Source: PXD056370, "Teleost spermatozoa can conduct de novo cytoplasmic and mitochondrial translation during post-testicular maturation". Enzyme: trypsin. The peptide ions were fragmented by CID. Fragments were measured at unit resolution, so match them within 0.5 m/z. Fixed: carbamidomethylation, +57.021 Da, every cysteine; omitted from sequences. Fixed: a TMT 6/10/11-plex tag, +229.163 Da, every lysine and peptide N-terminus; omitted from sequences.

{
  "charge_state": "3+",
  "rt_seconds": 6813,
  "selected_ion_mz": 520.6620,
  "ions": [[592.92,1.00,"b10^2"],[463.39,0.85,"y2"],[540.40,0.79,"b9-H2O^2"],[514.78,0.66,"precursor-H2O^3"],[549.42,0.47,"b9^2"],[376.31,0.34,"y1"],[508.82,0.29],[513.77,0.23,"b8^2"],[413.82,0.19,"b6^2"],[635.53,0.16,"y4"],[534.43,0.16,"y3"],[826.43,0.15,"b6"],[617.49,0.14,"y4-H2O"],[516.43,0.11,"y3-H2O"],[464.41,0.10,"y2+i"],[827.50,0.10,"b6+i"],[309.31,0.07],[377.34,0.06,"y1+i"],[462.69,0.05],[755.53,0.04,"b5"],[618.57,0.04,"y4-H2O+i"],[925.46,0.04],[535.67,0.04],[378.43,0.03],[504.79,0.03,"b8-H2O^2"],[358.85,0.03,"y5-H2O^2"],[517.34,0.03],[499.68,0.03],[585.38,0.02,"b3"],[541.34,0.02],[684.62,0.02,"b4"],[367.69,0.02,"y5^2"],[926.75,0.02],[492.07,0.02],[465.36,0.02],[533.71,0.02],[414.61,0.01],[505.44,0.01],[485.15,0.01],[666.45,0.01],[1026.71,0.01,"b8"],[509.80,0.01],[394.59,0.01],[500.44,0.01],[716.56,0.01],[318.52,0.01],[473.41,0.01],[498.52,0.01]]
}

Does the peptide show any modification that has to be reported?
None to report.

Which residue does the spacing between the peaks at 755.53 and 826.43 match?
A residue mass of 71.04, that of alanine (A), matches the observed gap of 70.90.

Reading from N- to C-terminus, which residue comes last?
That is lysine (K).

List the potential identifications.
ELIVAAVTASK (confidence 99%)

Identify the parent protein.
Histone H1 (A0A671VCQ7), residues 34 to 44.